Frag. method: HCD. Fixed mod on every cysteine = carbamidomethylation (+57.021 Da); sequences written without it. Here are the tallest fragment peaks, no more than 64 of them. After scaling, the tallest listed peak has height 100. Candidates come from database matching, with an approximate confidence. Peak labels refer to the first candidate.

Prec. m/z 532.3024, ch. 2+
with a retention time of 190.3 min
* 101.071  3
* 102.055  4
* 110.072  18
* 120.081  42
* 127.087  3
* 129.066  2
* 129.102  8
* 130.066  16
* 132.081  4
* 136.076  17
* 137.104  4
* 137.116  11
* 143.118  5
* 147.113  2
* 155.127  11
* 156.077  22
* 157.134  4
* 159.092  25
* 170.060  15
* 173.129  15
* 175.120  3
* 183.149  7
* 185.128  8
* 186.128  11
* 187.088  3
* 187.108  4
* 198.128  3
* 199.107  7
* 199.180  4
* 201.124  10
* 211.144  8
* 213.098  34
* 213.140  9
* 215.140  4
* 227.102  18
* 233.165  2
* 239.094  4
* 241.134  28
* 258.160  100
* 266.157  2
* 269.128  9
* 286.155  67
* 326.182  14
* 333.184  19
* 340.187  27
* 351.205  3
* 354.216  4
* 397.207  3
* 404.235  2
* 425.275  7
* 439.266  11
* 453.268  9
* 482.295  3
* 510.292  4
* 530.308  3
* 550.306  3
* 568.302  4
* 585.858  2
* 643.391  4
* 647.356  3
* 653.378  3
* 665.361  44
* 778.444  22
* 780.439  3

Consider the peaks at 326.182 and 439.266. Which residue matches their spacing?
The spacing comes out at 113.084. That corresponds to leucine or isoleucine (L/I), residue mass 113.084.

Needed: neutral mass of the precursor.
By the relation M = (m/z − 1.00728) × 2, M is 1062.590 Da.

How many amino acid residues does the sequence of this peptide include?
9 amino acid residues.

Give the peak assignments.
102.055: imm(E)
110.072: imm(H)
156.077: y1
159.092: imm(W)
183.149: int(IP-28)
199.107: int(PE-28)
211.144: int(IP)
213.098: y2
227.102: int(PE)
258.160: a2
286.155: b2
326.182: y3
333.184: y6^2
340.187: int(IPE)
439.266: y4
453.268: int(IPEL)
510.292: int(PELIG)
568.302: y5
647.356: y6-18
665.361: y6
778.444: y7

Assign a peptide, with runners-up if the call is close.
WVIPELIGH (confident, 99%)

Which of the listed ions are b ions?
b2.

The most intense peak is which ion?
At m/z 258.160: a2, corresponding to the first 2 residues (WV), charge 1+, minus CO.

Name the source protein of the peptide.
Protein cornichon homolog 4 (CNIH4, Q9P003), residues 47 to 55.